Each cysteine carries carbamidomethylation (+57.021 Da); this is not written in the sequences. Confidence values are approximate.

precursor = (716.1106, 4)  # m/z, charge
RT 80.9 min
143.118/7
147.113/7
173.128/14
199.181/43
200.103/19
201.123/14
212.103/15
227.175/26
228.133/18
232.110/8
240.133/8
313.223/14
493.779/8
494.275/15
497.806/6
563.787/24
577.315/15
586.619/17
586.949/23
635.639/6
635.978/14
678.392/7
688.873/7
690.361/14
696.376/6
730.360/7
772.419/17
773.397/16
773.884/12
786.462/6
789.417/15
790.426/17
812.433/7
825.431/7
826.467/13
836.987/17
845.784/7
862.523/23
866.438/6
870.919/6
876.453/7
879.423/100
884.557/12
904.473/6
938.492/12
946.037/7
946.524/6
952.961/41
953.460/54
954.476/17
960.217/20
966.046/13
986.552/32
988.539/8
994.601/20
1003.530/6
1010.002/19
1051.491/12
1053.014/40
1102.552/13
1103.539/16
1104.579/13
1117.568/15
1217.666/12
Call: LIAQACVSIFPDSGHFNVDNIRVCK selected as M+1
Confidence: probable, 90%
Other candidates: none in contention
Calculated mass: 2859.4160 Da
Backbone bonds with an ion: 10 of 24
Protein match: T-complex protein 1 subunit theta (CCT8, P50990)
Protein's organism: Homo sapiens
Measured neutral mass: 2860.413 Da (M+1 peak)
Peak identities: y1 at 147.113, a2 at 199.181, b2 at 227.175, y15+++ at 586.619, y15+++ isotope at 586.949, y16+++ at 635.639, y16+++ isotope at 635.978, y6-NH3 at 772.419, y13++ at 773.397, b8-H2O at 825.431, y15-NH3++ at 870.919, y15++ at 879.423, y7 at 904.473, y16++ at 952.961, y16++ isotope at 953.460, y8 at 1003.530, y18++ at 1053.014, y19++ at 1102.552, y9 at 1117.568

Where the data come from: Source species: Homo sapiens. Sample conditions: strain: NB4; material: cells; medium: RPMI-1640; method: label-free nanoLC-MS/MS, Q Exactive, Top10 HCD. The enzyme used for digestion was trypsin. Fragmentation: HCD.